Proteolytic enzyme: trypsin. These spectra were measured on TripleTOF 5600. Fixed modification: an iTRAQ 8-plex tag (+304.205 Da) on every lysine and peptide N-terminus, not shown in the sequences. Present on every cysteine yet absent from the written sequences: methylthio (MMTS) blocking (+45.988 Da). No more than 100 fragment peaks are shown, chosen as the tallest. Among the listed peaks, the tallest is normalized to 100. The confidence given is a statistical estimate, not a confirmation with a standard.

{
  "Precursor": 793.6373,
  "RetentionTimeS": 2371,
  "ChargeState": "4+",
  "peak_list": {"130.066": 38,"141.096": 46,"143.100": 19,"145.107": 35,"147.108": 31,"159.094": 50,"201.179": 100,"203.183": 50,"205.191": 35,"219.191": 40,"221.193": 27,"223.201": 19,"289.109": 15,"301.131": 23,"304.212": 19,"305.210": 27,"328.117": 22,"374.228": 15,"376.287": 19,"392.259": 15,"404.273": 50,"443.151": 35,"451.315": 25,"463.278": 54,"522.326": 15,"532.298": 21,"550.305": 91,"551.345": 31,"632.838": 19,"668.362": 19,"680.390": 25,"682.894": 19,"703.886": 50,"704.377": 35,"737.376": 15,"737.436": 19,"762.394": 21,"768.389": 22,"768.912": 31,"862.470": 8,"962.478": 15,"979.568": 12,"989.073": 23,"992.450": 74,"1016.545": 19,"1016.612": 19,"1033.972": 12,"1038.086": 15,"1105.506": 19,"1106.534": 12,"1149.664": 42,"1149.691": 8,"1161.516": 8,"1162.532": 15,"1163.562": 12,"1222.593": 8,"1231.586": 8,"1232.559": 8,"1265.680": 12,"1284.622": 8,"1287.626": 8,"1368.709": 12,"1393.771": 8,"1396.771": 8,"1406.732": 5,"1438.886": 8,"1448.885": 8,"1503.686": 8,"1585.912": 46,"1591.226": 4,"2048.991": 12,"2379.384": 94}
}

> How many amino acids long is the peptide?
It has 24 residues.

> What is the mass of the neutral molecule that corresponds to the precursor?
First m/z − 1.00728, then × 4: 3170.520 Da.

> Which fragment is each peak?
451.315 = y(1), 304.212 = y(2)^2, 1149.664 = y(7), 632.838 = y(8)^2, 668.362 = y(9)^2, 1406.732 = y(10), 703.886 = y(10)^2, 768.389 = y(11)^2, 463.278 = b(2), 550.305 = b(3), 762.394 = b(5), 992.450 = b(7), 1105.506 = b(8), 1162.532 = b(9), 2048.991 = y(16)-H2O, 532.298 = b(3)-H2O, 1231.586 = b(10)-H2O, 522.326 = a(3), 289.109 = internal SSN, 159.094 = Imm-W, 305.210 = intact tag

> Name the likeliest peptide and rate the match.
SASPDDDLGSSNWEAADLGNEERK (99%)